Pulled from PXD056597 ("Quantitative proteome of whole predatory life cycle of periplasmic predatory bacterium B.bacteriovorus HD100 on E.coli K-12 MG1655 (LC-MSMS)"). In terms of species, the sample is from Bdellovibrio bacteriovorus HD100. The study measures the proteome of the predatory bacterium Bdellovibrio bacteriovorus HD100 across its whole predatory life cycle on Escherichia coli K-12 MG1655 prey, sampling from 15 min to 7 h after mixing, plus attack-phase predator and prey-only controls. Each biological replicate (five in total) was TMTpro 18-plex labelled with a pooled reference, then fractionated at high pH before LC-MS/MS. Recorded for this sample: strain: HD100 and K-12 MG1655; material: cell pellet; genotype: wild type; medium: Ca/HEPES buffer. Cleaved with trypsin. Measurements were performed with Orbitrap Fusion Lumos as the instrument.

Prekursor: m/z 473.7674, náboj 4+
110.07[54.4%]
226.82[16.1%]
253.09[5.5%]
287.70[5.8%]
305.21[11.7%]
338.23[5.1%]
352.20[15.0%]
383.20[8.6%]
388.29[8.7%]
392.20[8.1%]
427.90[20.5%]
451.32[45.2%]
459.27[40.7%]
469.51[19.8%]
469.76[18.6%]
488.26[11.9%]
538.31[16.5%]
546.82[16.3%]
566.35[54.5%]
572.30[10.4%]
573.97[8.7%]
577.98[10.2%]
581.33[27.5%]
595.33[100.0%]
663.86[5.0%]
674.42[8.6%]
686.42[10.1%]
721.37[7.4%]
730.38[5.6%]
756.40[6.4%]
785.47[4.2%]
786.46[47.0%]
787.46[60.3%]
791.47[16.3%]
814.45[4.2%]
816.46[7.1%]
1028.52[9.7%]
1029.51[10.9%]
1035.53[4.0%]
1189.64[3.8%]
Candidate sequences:
- (tmtpro)-IREVDTGNHDK(tmtpro) [high, 99%]
Mods: a TMTpro tag on the N-terminus and a TMTpro tag on K11
Mass error: -0.2 ppm
Matched intensity: 57%
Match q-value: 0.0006
Order not shown by the fragments: I1-R2, E3-D5, T6-G7
Fragment ions: {"451.32": "y1", "566.35": "y2", "352.20": "y3²⁺", "488.26": "y6²⁺", "287.70": "b2²⁺", "459.27": "b5²⁺", "538.31": "b7²⁺", "1189.64": "b8", "595.33": "b8²⁺", "663.86": "b9²⁺", "721.37": "b10²⁺", "686.42": "b3-NH3", "469.51": "prec-NH3⁴⁺", "253.09": "internal-HD", "110.07": "imm H", "305.21": "intact tag", "469.76": "prec-NH3⁴⁺+i"}